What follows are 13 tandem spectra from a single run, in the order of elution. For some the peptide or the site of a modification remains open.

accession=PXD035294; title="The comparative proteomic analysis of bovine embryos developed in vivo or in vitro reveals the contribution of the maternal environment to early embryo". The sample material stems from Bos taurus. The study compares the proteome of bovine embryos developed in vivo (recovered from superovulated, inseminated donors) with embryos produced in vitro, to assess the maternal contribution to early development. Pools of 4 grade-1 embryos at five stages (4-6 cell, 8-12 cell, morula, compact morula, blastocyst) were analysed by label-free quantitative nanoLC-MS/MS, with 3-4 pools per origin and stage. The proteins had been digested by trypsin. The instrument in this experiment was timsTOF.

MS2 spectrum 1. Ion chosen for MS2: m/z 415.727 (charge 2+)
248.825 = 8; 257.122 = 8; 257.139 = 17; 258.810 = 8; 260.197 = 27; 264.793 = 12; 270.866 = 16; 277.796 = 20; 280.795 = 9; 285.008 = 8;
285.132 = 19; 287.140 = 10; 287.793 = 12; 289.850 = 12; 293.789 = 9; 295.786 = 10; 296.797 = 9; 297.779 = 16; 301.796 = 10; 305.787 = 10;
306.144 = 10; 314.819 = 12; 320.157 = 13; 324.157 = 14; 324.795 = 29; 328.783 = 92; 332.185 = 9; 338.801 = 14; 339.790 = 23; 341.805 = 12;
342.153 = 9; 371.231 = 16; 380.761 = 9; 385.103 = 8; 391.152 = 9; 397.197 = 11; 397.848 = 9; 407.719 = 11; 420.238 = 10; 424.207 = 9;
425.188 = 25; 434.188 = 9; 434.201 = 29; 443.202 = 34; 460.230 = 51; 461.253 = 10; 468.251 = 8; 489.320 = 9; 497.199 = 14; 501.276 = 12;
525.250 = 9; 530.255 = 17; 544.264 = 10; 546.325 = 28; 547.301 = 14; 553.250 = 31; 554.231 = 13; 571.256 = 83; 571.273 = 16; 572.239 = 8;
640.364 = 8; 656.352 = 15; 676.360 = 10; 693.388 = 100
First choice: HFGTQIK (near certain)
Chemical formula: C38H59N11O10
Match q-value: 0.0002
Taxon: Bos taurus
Observed mass: 829.439 Da
Order taken from the database: I6-K7
Assignments: 257.139 (a2+); 260.197 (y2+); 285.132 (b2+); 306.144 (int(FGT)); 342.153 (b3+); 371.231 (y3-NH3+); 425.188 (b4-H2O+); 434.201 (int(FGTQ)); 443.202 (b4+); 546.325 (y5+); 553.250 (b5-H2O+); 554.231 (b5-NH3+); 571.256 (b5+); 676.360 (y6-NH3+); 693.388 (y6+)

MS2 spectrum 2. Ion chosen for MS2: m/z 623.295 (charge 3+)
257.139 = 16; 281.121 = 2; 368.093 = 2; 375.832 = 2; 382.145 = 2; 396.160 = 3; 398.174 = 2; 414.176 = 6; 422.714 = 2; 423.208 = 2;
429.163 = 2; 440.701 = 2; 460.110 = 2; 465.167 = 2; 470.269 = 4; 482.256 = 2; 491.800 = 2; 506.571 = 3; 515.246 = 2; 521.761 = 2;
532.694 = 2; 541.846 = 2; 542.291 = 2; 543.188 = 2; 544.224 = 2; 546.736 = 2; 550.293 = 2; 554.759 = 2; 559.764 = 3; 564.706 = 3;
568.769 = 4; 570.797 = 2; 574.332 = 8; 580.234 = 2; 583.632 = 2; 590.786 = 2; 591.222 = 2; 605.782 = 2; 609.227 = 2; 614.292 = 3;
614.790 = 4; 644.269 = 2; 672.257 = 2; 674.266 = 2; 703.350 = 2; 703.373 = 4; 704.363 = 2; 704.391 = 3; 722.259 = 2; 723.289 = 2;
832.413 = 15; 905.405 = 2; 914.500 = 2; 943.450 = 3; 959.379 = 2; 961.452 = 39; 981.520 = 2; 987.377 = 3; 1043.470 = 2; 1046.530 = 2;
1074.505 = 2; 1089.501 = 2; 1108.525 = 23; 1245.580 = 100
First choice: no confident match
Observed mass: 1866.863 Da
Part of the spectrum fits: HFEEESQALR/2 at m/z 623.29, with 414.176 (b3+); 574.332 (y5+); 703.373 (y6+); 832.413 (y7+); 961.452 (y8+); 1108.525 (y9+)

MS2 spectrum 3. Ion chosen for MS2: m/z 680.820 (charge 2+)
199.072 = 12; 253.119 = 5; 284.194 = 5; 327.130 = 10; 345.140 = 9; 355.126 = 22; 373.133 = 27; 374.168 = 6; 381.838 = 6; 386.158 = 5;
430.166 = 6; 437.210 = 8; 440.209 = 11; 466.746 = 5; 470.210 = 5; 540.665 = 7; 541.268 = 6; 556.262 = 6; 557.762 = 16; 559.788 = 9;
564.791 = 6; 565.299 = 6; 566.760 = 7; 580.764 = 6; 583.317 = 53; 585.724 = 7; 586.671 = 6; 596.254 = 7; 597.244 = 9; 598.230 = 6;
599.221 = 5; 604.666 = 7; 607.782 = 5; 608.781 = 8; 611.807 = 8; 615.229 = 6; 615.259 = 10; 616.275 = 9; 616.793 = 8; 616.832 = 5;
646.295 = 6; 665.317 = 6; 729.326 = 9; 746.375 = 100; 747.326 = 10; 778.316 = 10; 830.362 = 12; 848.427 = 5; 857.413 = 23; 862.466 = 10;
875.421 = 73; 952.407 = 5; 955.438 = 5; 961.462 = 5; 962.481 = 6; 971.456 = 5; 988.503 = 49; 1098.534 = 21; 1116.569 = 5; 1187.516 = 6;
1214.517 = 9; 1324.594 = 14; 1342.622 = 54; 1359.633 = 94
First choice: EDQIEYHEGLK (near certain)
Chemical formula: C59H89N15O22
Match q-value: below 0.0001
Taxon: Bos taurus
Observed mass: 1359.625 Da
Order taken from the database: E1-D2, H7-L10
Assignments: 345.140 (a3+); 355.126 (b3-H2O+); 373.133 (b3+); 430.166 (int(EYH)); 437.210 (int(HEGL)); 565.299 (y5-H2O+); 583.317 (y5+); 597.244 (b5-H2O+); 598.230 (b5-NH3+); 607.782 (y10-NH3++); 615.259 (b5+); 746.375 (y6+); 778.316 (b6+); 857.413 (y7-H2O+); 875.421 (y7+); 988.503 (y8+); 1098.534 (y9-H2O+); 1116.569 (y9+); 1214.517 (b10+)

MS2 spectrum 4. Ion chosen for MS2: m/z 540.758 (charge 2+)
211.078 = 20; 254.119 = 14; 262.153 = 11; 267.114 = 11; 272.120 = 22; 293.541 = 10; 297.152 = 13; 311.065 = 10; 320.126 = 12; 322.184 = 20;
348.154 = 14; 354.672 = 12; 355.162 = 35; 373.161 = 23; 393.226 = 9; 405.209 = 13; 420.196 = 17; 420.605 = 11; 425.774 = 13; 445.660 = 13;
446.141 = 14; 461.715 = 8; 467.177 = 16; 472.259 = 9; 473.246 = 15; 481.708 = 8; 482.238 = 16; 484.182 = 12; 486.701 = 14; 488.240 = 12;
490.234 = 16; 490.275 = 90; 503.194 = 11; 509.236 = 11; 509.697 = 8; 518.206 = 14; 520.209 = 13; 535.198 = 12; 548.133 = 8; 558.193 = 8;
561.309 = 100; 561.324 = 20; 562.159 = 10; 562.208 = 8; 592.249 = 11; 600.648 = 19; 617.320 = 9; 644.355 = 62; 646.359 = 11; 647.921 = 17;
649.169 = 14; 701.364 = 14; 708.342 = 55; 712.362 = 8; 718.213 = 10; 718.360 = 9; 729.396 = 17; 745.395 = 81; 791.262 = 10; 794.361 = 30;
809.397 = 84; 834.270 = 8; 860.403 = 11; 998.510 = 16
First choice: DGVTM(ox)APAFR (near certain)
Chemical formula: C46H73N13O15S
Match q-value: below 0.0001
Taxon: Bos taurus
Observed mass: 1079.501 Da
Order taken from the database: D1-V3, F9-R10
Assignments: 272.120 (b3+); 320.126 (int(TM(ox)A)); 322.184 (y2+); 348.154 (int(VTM(ox))); 354.672 (y6++); 355.162 (b4-H2O+); 393.226 (y3+); 405.209 (y7++); 473.246 (y4-NH3+); 490.275 (y4+); 520.209 (b5+); 561.309 (y5+); 708.342 (y6+); 745.395 (y7-CH4SO+); 809.397 (y7+)

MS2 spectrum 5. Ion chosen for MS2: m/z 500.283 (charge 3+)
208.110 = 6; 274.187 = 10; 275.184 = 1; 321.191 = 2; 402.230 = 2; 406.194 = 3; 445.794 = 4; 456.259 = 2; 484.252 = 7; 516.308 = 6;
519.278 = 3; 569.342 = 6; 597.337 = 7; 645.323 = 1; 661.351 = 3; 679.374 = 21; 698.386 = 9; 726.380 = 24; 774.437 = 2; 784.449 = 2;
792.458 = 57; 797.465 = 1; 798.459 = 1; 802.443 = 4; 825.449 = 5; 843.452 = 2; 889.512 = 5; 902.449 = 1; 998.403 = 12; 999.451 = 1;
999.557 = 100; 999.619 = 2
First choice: unidentified
Observed mass: 1497.827 Da

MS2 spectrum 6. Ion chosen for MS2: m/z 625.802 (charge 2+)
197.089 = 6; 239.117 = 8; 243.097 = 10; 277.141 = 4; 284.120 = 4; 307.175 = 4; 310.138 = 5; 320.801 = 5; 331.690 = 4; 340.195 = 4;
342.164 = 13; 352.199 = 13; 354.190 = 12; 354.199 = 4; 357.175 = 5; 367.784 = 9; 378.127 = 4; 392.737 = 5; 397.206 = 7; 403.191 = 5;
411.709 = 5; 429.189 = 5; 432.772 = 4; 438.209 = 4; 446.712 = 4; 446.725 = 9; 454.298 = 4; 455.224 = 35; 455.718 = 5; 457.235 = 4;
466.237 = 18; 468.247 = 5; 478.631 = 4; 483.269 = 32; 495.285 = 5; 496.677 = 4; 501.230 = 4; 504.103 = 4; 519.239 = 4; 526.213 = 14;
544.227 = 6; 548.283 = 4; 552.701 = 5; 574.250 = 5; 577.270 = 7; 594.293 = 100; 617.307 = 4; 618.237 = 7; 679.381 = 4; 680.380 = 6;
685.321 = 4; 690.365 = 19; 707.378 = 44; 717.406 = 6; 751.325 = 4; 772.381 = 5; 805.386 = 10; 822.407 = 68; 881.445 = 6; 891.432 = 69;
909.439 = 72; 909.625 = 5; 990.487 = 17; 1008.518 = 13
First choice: no confident match
Observed mass: 1249.589 Da

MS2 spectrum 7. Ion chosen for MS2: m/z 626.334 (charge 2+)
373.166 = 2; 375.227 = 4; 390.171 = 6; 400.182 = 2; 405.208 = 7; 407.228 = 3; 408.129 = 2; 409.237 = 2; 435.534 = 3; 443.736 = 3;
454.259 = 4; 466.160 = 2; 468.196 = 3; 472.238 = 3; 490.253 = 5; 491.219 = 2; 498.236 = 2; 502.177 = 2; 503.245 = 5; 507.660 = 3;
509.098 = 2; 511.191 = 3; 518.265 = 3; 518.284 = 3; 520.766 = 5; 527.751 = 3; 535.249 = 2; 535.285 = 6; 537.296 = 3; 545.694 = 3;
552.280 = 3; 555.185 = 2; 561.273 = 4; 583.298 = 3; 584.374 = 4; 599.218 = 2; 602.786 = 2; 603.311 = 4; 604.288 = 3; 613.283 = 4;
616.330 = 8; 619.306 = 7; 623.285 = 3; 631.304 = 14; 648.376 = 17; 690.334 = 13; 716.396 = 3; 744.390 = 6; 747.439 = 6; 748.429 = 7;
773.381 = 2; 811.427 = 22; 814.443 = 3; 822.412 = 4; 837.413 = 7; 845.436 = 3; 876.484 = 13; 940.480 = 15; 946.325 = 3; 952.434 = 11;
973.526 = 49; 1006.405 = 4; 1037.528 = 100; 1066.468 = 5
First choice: LTPEYLQLM(ox)K (near certain)
Chemical formula: C57H94N12O17S
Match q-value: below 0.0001
Taxon: Bos taurus
Observed mass: 1250.653 Da
Order taken from the database: L1-T2, L8-K10
Assignments: 405.208 (int(YLQ)); 407.228 (y3+); 503.245 (int(PEYL)); 518.265 (y4-NH3+); 535.285 (y4+); 561.273 (y9-NH3++); 584.374 (y5-CH4SO+); 604.288 (b5+); 631.304 (int(PEYLQ)); 648.376 (y5+); 744.390 (int(PEYLQL)); 747.439 (y6-CH4SO+); 811.427 (y6+); 845.436 (b7+); 940.480 (y7+); 973.526 (y8-CH4SO+); 1037.528 (y8+)

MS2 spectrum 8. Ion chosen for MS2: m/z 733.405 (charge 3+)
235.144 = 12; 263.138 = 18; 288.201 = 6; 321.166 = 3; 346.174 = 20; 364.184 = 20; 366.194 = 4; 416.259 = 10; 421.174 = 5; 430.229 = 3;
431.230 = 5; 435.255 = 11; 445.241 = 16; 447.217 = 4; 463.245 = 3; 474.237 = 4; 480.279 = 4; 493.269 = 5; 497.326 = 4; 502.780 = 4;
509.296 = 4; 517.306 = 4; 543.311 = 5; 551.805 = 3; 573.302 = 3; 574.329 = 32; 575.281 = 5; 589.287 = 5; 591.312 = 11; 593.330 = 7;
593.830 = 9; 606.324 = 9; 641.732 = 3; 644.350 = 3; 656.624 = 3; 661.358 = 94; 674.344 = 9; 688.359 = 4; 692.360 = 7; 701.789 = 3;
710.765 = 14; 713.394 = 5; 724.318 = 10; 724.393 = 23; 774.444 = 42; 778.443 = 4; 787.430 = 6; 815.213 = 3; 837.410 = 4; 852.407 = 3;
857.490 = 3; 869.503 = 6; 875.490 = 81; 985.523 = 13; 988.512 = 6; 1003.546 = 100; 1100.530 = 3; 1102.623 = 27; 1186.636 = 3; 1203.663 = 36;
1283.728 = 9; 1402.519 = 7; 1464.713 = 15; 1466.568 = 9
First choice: no confident match
Observed mass: 2197.193 Da
Part of the spectrum fits: YVTVQTISGTGALR/2 at m/z 733.40, with 263.138 (b2+); 288.201 (y2+); 364.184 (b3+); 416.259 (y4+); 517.306 (y5+); 574.329 (y6+); 591.312 (b5+); 661.358 (y7+); 692.360 (b6+); 774.444 (y8+); 875.490 (y9+); 1003.546 (y10+); 1102.623 (y11+); 1203.663 (y12+)

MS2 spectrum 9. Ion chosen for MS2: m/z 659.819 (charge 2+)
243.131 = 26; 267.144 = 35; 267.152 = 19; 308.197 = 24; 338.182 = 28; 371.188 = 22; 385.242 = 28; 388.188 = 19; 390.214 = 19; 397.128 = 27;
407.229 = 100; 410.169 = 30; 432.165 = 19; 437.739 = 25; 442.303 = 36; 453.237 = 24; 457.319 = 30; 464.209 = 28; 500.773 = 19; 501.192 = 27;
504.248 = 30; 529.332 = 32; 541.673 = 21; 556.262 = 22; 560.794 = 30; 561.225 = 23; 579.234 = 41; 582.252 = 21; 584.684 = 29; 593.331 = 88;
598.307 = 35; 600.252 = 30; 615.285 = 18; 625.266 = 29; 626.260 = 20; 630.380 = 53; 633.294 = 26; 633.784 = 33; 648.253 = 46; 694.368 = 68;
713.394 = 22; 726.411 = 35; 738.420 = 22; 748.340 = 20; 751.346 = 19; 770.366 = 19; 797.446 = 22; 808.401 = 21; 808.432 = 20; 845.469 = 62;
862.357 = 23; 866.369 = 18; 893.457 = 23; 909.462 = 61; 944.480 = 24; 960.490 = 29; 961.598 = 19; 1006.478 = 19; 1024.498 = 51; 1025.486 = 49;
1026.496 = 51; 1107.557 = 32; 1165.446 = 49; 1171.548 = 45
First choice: FFDTNTSVLM(ox)K (near certain)
Chemical formula: C59H91N13O19S
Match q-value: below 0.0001
Taxon: Bos taurus
Observed mass: 1317.623 Da
Order taken from the database: S7-V8, M10-K11
Assignments: 267.152 (a2+); 407.229 (y3+); 410.169 (b3+); 442.303 (y4-CH4SO+); 504.248 (y9-NH3++); 529.332 (y5-CH4SO+); 593.331 (y5+); 625.266 (b5+); 630.380 (y6-CH4SO+); 694.368 (y6+); 808.432 (y7+); 845.469 (y8-CH4SO+); 909.462 (y8+); 960.490 (y9-CH4SO+); 1006.478 (y9-H2O+); 1024.498 (y9+); 1025.486 (b9+); 1026.496 (b9+ iso1); 1107.557 (y10-CH4SO+); 1171.548 (y10+)

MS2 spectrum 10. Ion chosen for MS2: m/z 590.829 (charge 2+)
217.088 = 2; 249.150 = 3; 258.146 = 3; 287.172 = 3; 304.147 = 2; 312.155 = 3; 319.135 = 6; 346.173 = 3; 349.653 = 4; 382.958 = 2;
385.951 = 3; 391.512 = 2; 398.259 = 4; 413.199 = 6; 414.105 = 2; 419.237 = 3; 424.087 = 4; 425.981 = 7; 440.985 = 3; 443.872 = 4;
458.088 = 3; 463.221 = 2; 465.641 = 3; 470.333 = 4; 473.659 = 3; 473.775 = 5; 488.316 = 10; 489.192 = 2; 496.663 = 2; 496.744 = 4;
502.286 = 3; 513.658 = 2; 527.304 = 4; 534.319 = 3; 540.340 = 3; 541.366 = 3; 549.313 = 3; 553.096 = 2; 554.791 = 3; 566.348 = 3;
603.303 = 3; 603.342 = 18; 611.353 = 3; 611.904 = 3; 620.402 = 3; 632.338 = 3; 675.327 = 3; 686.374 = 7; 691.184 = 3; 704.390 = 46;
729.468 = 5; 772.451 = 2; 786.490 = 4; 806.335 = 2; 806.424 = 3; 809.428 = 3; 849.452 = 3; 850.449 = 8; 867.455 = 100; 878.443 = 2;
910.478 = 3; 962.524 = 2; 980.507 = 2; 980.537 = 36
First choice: SLIYTDTLVR (near certain)
Chemical formula: C53H89N13O17
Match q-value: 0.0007
Taxon: Bos taurus
Observed mass: 1179.643 Da
Order taken from the database: S1-L2, T7-R10
Assignments: 488.316 (y4+); 603.342 (y5+); 675.327 (b6-H2O+); 686.374 (y6-H2O+); 704.390 (y6+); 867.455 (y7+); 962.524 (y8-H2O+); 980.537 (y8+)

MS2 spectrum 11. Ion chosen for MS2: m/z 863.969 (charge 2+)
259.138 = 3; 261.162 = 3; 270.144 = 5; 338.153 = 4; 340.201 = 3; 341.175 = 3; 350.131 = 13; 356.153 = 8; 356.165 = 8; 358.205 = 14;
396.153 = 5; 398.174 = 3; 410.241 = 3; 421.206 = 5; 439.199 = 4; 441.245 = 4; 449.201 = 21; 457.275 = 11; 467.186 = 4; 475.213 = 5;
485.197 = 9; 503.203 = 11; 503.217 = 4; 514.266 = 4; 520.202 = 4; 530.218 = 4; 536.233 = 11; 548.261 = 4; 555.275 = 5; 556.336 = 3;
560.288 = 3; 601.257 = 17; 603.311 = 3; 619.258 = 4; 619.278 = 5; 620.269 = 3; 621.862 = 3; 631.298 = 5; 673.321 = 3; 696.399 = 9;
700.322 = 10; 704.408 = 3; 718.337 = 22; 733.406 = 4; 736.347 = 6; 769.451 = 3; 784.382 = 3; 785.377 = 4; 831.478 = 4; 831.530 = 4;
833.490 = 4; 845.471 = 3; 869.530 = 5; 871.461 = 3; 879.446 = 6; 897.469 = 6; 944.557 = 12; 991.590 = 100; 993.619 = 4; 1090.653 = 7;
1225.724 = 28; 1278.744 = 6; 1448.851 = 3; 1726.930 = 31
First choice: DYAVSTVPVVDALHLK (very likely)
Chemical formula: C79H127N19O24
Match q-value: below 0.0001
Taxon: Bos taurus
Observed mass: 1725.923 Da
Order taken from the database: D1-Y2, P8-V10, D11-K16
Assignments: 350.131 (b3+); 421.206 (a4+); 449.201 (b4+); 536.233 (b5+); 619.278 (b6-H2O+); 696.399 (y6+); 718.337 (b7-H2O+); 736.347 (b7+); 991.590 (y9+); 1090.653 (y10+); 1278.744 (y12+); 1448.851 (y14+); 1726.930 (precursor+)
Probably co-isolated: SAGSAEPLALGAFVVPNK/2 at m/z 864.47, with 358.205 (y3+); 457.275 (y4+); 784.382 (b9+); 897.469 (b10+); 944.557 (y9+); 1225.724 (y12+)

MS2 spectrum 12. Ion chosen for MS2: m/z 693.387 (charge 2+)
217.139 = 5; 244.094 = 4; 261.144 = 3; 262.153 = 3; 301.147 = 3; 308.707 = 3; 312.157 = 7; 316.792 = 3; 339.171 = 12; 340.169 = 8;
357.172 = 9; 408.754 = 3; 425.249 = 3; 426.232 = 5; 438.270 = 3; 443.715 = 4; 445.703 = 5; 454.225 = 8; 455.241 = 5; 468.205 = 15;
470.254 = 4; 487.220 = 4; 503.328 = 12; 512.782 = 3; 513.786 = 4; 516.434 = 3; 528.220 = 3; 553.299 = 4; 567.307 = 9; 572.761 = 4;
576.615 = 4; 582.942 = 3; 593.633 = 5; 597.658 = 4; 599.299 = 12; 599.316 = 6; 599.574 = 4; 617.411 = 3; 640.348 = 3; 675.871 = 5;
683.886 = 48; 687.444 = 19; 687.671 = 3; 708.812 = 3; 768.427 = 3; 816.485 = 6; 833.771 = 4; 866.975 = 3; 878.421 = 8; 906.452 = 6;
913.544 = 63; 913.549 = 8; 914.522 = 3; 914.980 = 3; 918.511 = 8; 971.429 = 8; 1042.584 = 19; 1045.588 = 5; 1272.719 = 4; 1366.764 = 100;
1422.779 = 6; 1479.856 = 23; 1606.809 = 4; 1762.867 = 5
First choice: unassigned
Observed mass: 1384.759 Da

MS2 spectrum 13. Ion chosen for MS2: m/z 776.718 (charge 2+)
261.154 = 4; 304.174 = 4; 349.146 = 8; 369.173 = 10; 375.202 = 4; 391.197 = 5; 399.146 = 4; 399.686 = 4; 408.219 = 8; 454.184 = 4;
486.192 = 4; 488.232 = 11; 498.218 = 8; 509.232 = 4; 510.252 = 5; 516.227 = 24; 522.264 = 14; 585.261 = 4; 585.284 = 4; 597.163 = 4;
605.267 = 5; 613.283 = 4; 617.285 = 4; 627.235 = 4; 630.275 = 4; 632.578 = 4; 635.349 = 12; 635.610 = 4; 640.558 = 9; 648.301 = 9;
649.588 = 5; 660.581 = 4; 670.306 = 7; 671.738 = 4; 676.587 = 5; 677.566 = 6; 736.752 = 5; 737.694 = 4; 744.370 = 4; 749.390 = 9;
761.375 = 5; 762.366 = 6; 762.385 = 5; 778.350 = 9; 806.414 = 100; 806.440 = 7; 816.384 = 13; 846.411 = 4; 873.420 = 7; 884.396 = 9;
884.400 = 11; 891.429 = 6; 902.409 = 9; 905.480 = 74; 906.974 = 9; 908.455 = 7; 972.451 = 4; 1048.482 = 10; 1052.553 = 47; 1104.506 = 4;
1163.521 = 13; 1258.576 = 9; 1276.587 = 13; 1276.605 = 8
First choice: no reliable match
Observed mass: 1551.421 Da